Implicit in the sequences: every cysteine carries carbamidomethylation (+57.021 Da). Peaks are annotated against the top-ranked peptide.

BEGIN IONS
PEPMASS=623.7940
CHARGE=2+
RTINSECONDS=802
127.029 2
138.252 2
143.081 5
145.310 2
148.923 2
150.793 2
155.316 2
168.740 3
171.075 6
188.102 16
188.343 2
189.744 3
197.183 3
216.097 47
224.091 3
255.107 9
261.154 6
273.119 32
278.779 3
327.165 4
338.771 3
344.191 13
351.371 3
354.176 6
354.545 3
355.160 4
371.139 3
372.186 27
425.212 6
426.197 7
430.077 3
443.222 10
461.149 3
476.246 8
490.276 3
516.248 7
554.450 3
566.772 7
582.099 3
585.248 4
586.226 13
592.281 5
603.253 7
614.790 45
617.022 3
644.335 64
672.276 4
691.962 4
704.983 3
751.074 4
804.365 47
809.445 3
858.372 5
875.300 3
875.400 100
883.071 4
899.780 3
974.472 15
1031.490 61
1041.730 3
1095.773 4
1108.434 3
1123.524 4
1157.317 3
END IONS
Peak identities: y8 = 875.400 | y6 = 644.335 | y10 = 1031.490 | b2 = 216.097 | y7 = 804.365 | precursor-H2O²⁺ = 614.790 | b3 = 273.119 | b4 = 372.186 | a2 = 188.102 | y9 = 974.472 | a4 = 344.191 | b6-NH3 = 586.226 | b5 = 443.222 | b3-H2O = 255.107 | y4 = 476.246 | b5-NH3 = 426.197 | b6 = 603.253 | y10²⁺ = 516.248 | y11²⁺ = 566.772 | b4-H2O = 354.176 | b5-H2O = 425.212 | y2 = 261.154 | b9 = 858.372 | b6-H2O = 585.248 | b4-NH3 = 355.160
Possible identities:
1. NTGVACPASQNK [99%]
Modified residues: only the fixed ones
Formula: C49H83N17O19S
Precursor mass error: -3.0 ppm
Explained intensity: 82%
Bonds covered: 9 of 11
Stretches of unproven order: P7-A8, N11-K12

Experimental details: Precursor fragmentation: HCD. These are synthetic peptides, not a digest.